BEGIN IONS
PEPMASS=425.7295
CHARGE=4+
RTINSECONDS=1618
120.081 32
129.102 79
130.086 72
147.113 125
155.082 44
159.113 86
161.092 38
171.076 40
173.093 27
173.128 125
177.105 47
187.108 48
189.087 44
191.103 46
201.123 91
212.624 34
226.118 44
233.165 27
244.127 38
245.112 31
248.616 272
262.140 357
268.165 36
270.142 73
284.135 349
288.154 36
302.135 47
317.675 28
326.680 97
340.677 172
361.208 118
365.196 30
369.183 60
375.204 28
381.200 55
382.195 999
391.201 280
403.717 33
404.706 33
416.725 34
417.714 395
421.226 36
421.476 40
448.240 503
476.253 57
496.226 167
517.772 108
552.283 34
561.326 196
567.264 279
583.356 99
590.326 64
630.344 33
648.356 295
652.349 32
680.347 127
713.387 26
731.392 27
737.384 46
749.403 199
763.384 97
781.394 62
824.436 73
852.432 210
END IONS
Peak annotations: 129.102 is y1-H2O | 130.086 is y1-NH3 | 147.113 is y1 | 155.082 is TA-H2O internal | 159.113 is SV-CO internal | 161.092 is TS-CO internal | 171.076 is TS-H2O internal | 173.093 is TA internal | 173.128 is VT-CO internal | 187.108 is SV internal | 189.087 is TS internal | 191.103 is b3²⁺ | 201.123 is VT internal | 244.127 is y2-H2O | 245.112 is y2-NH3 | 248.616 is b4²⁺ | 262.140 is y2 | 270.142 is VTS-H2O internal | 284.135 is b5²⁺ | 288.154 is VTS internal | 302.135 is SVD internal | 340.677 is b6²⁺ | 361.208 is y3 | 375.204 is y7²⁺ | 381.200 is b3 | 382.195 is b7-H2O²⁺ | 391.201 is b7²⁺ | 417.714 is b8-H2O²⁺ | 421.226 is prec-H2O⁴⁺ | 421.476 is prec-NH3⁴⁺ | 448.240 is y4 | 476.253 is b9²⁺ | 496.226 is b4 | 517.772 is b10-H2O²⁺ | 561.326 is y5 | 567.264 is b5 | 630.344 is y6-H2O | 648.356 is y6 | 652.349 is a6 | 680.347 is b6 | 731.392 is y7-H2O | 749.403 is y7 | 763.384 is b7-H2O | 781.394 is b7 | 824.436 is a8 | 852.432 is b8
Matches:
1. RSHDALTAVTSLSVDK (99%)
Calculated monoisotopic mass: 1698.8901 Da
Precursor mass error: -0.7 ppm
Intensity explained: 89%
Bonds covered: 13 of 15
Order not shown by the fragments: R1-H3

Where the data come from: The sample: method: data-dependent acquisition. The sample was digested using trypsin. The experiment used HCD for fragmentation.